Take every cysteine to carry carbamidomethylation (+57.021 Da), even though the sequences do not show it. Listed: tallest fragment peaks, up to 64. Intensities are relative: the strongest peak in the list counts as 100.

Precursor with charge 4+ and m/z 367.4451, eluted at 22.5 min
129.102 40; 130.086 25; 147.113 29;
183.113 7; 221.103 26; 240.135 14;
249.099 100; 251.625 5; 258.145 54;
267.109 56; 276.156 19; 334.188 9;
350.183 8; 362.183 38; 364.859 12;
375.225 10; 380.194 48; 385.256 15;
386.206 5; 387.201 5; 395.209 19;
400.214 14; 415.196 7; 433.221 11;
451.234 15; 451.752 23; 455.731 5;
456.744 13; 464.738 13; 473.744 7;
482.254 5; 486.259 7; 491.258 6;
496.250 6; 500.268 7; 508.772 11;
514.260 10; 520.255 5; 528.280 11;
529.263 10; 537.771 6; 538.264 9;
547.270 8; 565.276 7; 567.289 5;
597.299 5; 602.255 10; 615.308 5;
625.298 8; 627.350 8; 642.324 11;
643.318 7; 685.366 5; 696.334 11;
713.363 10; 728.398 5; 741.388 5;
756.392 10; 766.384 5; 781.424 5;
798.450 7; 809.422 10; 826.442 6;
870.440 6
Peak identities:
  147.113 y1 +K
  276.156 y2 +E
  375.225 y3 +V
  395.209 y6²⁺ +REE
  451.752 y7²⁺ +L
  508.772 y8²⁺ +N
  267.109 b2 +EH
  380.194 b3 +I
  451.234 b4 +A
  565.276 b5 +N
  482.254 b8²⁺ +LRE
  129.102 y1-H2O
  130.086 y1-NH3
  258.145 y2-H2O
  486.259 y4-H2O
  386.206 y6-H2O²⁺
  249.099 b2-H2O
  362.183 b3-H2O
  433.221 b4-H2O
  547.270 b5-H2O
  473.744 b8-NH3²⁺
  537.771 b9-H2O²⁺
  538.264 b9-NH3²⁺
  415.196 internal-REE
  514.260 internal-REEV
  528.280 internal-LREE
Assignment: EHIANLREEVEK
How sure: secure
Other candidates: none
Monoisotopic mass: 1465.7525 Da | Error: -0.8 ppm | Bond coverage: 9 of 11 | Protein's organism: Ferrimicrobium acidiphilum | Observed mass: 1465.751 Da | Residues whose order the peaks leave open: E1-H2, R7-E8

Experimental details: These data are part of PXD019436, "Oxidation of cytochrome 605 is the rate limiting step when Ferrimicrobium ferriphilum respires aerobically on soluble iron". Species sampled: Ferrimicrobium acidiphilum DSM 19497. Sample conditions: strain: DSM 19497; material: cells. The digesting enzyme was trypsin. Precursors were fragmented using HCD; instrument: Orbitrap Fusion.